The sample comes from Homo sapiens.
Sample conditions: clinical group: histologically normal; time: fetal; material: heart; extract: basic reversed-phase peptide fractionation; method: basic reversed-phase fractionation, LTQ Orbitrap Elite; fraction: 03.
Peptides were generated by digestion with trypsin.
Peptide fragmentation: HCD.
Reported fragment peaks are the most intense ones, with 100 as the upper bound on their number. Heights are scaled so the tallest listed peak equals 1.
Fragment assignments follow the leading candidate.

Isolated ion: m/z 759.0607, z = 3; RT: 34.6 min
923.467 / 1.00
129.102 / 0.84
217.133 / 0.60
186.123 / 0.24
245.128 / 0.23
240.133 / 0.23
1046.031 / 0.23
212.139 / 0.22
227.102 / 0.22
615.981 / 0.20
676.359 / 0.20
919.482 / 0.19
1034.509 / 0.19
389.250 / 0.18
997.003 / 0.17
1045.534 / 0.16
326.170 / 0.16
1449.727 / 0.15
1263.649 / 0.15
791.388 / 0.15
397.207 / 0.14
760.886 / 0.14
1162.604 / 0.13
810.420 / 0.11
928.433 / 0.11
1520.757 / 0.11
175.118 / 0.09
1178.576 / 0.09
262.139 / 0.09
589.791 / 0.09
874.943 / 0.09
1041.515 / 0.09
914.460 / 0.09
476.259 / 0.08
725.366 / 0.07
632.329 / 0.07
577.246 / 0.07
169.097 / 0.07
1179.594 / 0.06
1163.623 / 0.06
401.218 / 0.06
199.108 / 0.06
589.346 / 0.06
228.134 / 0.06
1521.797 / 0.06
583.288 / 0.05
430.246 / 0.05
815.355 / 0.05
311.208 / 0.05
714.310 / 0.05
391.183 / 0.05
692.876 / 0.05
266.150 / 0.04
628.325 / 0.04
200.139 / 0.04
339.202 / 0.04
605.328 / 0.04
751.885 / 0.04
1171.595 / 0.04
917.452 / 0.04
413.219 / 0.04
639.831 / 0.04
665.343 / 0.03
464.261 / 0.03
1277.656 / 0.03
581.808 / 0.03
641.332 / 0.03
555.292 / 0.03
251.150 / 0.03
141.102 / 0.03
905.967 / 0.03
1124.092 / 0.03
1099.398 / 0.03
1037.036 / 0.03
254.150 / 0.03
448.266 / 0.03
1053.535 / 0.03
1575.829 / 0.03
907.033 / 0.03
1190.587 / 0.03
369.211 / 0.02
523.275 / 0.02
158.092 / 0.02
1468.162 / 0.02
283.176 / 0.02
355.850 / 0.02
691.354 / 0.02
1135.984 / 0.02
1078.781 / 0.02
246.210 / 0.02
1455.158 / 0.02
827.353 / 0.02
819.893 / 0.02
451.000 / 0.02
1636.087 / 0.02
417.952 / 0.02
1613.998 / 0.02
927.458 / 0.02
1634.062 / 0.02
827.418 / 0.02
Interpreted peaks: 158.092 (y1-NH3); 169.097 (b2-NH3); 175.118 (y1); 186.123 (b2); 199.108 (int(PE-CO)); 217.133 (int(PF-CO)); 227.102 (int(PE)); 245.128 (int(PF)); 266.150 (b3-NH3); 283.176 (b3); 326.170 (int(PEV)); 389.250 (y3); 397.207 (int(PEVA)); 413.219 (b4-NH3); 430.246 (b4); 581.808 (y10++); 583.288 (int(PEVAW)); 605.328 (y5); 632.329 (y11++); 641.332 (int(PFPEVA)); 676.359 (y6); 725.366 (y12++); 751.885 (y13-H2O++); 760.886 (y13++); 791.388 (y7); 810.420 (y14++); 827.418 (b15-NH3++); 874.943 (y15++); 914.460 (y16-H2O++); 919.482 (y8); 923.467 (y16++); 997.003 (y17++); 1034.509 (y9); 1045.534 (y18++); 1046.031 (y18++ M+1); 1162.604 (y10); 1263.649 (y11); 1449.727 (y12); 1520.757 (y13)
Best hit: GKPFPEVAWTKDKDATDLTR 0.99
Chemical formula: C102H159N27O32
Calculated monoisotopic mass: 2274.1644 Da
Precursor error: -1.8 ppm
Explained intensity: 61%
Organism: Homo sapiens